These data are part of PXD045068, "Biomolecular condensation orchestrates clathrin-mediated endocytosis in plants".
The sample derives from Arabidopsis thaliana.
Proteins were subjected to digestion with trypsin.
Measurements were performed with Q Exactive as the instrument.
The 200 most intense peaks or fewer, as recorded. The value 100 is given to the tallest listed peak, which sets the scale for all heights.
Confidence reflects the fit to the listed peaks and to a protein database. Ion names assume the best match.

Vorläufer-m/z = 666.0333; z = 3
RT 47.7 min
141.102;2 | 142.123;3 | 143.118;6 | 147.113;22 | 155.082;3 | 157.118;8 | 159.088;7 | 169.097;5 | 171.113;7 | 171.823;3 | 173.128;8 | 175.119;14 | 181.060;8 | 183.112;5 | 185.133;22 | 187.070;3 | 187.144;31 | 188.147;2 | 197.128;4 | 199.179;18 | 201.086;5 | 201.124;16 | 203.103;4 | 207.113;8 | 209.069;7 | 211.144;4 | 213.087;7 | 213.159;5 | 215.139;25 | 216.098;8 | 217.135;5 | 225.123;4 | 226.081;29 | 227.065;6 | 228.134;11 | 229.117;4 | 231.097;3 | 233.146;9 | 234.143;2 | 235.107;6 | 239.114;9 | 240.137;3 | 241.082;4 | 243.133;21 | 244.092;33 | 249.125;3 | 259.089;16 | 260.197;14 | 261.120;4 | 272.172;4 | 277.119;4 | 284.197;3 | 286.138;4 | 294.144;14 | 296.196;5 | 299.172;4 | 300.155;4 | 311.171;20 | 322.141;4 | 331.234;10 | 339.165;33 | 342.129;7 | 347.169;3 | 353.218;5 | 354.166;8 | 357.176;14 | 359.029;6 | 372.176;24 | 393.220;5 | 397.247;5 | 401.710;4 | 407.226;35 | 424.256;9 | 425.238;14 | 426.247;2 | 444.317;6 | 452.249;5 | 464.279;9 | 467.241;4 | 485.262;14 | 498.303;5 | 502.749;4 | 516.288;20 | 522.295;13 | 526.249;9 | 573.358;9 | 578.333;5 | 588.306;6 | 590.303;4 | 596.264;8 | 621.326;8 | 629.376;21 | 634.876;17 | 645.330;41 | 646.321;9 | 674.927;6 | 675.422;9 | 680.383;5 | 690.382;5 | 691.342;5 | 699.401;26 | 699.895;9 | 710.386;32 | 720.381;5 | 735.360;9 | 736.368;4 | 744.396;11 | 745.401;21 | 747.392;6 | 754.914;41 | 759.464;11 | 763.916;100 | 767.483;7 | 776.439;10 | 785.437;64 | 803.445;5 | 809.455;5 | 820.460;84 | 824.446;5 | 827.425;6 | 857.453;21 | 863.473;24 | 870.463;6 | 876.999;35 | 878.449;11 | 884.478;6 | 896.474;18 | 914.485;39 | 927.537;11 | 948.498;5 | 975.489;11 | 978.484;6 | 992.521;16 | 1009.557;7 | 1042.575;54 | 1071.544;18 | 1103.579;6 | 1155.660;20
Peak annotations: 147.113 -> y1, 260.197 -> y2, 331.234 -> y3, 444.317 -> y4, 573.358 -> y5, 785.437 -> y7, 393.220 -> y7^2, 914.485 -> y8, 1042.575 -> y9, 1155.660 -> y10, 578.333 -> y10^2, 634.876 -> y11^2, 699.401 -> y12^2, 763.916 -> y13^2, 820.460 -> y14^2, 876.999 -> y15^2, 244.092 -> b2, 357.176 -> b3, 896.474 -> y8-H2O, 754.914 -> y13-H2O^2, 226.081 -> b2-H2O, 227.065 -> b2-NH3, 339.165 -> b3-H2O, 452.249 -> b4-H2O, 216.098 -> a2, 213.087 -> internal-PD, 215.139 -> internal-IE-CO, 225.123 -> internal-IE-H2O, 228.134 -> internal-NL, 243.133 -> internal-IE, 342.129 -> internal-EPD, 354.166 -> internal-IEE-H2O, 372.176 -> internal-IEE, 485.262 -> internal-LIEE, 526.249 -> internal-PDELA
First choice: ENLIEELLKEPDELAIK - 0.99
Modifications: none
Formula: C89H150N20O31
Calculated mass: 1995.0776 Da
Mass error: +0.2 ppm
Intensity explained: 48%
Backbone bonds with an ion: 14 of 16
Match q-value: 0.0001